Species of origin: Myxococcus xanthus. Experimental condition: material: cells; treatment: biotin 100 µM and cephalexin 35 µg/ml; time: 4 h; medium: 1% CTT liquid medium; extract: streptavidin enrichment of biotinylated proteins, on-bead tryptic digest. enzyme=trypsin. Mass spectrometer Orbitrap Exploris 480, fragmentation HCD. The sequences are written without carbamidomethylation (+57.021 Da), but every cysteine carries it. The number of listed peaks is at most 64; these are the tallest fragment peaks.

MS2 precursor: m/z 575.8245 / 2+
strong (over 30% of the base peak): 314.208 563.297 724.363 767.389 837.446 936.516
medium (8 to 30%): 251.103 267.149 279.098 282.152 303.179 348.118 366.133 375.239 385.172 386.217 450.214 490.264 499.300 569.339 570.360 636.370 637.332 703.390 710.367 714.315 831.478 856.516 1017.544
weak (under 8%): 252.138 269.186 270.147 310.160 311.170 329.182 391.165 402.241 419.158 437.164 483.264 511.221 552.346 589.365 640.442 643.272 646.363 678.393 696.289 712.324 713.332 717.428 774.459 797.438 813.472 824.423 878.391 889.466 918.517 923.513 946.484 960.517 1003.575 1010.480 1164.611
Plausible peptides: {"TLVLSFDLSR": "99%"}
Mods: none | Calculated monoisotopic mass: 1149.6394 Da | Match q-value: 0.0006 | Order not shown by the fragments: T1-L2, L8-R10
Matched peaks: 837.446 y7, 936.516 y8, 724.363 y6, 314.208 b3, 637.332 y5, 375.239 y3, 490.264 y4, 310.160 y5-H2O^2
Further peaks fit a co-eluting peptide: KLGTGLFGGEGFIM(ox)QR (3+, m/z 576.30): 303.179 y2, 450.214 y3, 563.297 y4, 570.360 b6, 710.367 y5, 717.428 b7, 767.389 y6, 831.478 b9, 960.517 b10, 1010.480 y9, 1017.544 b11, 1164.611 b12